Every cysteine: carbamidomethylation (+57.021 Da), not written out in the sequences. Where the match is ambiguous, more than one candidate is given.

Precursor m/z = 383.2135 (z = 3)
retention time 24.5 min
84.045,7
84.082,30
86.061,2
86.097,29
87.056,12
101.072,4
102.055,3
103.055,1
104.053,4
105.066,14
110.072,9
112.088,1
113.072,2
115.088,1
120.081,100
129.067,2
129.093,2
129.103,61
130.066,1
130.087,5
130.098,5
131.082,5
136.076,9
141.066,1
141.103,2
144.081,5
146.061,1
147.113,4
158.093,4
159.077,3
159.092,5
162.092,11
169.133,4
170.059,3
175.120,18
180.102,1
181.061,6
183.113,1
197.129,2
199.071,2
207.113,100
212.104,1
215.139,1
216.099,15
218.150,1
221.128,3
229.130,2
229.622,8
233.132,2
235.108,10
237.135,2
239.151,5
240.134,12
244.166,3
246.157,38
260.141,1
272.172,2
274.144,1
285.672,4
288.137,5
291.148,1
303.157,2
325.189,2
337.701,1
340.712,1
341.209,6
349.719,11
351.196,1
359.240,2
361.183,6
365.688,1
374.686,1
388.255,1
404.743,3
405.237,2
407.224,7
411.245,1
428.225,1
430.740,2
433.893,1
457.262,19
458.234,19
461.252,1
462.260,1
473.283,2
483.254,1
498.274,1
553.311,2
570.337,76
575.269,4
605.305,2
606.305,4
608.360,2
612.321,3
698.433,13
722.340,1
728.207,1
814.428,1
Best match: SFSQKPNLAR
Confidence: high, 99%
Modifications: none; Chemical formula: C50H82N16O15; Theoretical neutral mass: 1146.6146 Da; Share of listed intensity explained: 63%; Bonds covered: 7 of 9; Residues the ladder does not order: S1-F2, S3-Q4
Fragment assignments: 84.045: imm Q-NH3; 84.082: imm K-NH3; 86.097: imm L/I; 87.056: imm N; 101.072: imm Q; 112.088: imm R-NH3; 120.081: imm F; 158.093: y1-NH3; 175.120: y1; 207.113: a2; 212.104: int(PN); 216.099: int(SQ); 229.130: y2-NH3; 235.108: b2; 246.157: y2; 285.672: y5++; 325.189: int(PNL); 341.209: y6-NH3++; 349.719: y6++; 359.240: y3; 405.237: y7-NH3++; 457.262: y8++; 473.283: y4; 553.311: y5-NH3; 570.337: y5; 698.433: y6

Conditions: Organism: Homo sapiens. Protease for the digest: trypsin. Precursors were fragmented using HCD.